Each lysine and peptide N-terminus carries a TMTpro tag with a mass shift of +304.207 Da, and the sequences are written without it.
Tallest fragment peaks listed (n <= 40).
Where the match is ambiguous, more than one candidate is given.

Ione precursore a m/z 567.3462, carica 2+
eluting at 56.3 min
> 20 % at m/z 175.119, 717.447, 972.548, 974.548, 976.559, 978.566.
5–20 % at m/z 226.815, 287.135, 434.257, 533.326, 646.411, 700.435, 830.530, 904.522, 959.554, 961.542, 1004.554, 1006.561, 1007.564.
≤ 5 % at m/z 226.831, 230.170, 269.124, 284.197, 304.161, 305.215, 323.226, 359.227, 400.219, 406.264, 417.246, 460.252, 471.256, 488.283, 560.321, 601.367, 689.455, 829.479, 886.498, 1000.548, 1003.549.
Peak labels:
175.119  y1
284.197  VLA internal
287.135  y2-NH3
304.161  y2
305.215  intact tag
400.219  y3-NH3
406.264  a1
417.246  y3
434.257  b1
471.256  y4-NH3
488.283  y4
533.326  b2
601.367  y5
646.411  b3
689.455  a4
700.435  y6
717.447  b4
830.530  b5
Candidate: EVLAIER (high, 99%)
Mods: only the fixed ones | Elemental formula: C44[13C]7H89N11[15N]2O15 | Calculated monoisotopic mass: 1132.6777 Da | Mass error: +0.2 ppm | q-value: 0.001 | Observed mass: 1132.678 Da | Order not shown by the fragments: none

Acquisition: The proteins underwent trypsin digestion. Instrument | Orbitrap Fusion Lumos.